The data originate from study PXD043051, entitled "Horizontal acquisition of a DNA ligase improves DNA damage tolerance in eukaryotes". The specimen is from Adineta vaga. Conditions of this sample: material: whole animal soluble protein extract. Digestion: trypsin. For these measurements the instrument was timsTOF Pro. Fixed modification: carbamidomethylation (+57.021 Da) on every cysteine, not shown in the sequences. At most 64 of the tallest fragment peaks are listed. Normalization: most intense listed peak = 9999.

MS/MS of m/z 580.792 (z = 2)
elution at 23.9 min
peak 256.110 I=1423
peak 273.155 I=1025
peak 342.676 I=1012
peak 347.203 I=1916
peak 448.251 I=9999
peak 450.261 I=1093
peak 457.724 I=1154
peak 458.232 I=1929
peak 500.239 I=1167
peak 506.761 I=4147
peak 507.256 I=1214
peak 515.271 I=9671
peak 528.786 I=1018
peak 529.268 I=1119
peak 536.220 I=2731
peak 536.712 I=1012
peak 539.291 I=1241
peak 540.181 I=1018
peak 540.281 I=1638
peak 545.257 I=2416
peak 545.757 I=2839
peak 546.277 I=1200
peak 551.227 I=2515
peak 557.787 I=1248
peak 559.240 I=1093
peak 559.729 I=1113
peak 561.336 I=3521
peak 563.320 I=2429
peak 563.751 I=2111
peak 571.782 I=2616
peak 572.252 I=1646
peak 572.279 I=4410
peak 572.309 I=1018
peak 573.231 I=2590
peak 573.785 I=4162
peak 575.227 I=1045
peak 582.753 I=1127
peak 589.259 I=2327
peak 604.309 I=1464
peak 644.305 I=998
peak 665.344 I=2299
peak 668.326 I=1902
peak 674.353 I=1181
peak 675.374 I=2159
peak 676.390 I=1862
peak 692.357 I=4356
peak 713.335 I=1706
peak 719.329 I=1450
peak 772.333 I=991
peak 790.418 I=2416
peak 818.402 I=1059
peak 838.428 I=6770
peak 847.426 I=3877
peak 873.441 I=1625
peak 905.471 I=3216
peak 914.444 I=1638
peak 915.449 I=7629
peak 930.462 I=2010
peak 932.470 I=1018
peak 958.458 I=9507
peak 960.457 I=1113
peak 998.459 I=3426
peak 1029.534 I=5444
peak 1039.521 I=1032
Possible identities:
  MVT[Dehydrated]GDNITTAR	0.90
Modifications: dehydration on T3
Formula: C47H81N15O17S
Share of listed intensity explained: 32%
Cleavages seen: 7 of 10
Neutral mass: 1159.569 Da
Order not fixed by the main ion series: G4-D5, T9-R11
Fragment matches: {"347.203": "y3", "448.251": "y4", "506.761": "y10-NH3^2", "515.271": "y10^2", "561.336": "y5", "571.782": "parent-H2O^2", "572.279": "parent-NH3^2", "675.374": "y6", "713.335": "b7", "847.426": "y8", "930.462": "y9", "1029.534": "y10"}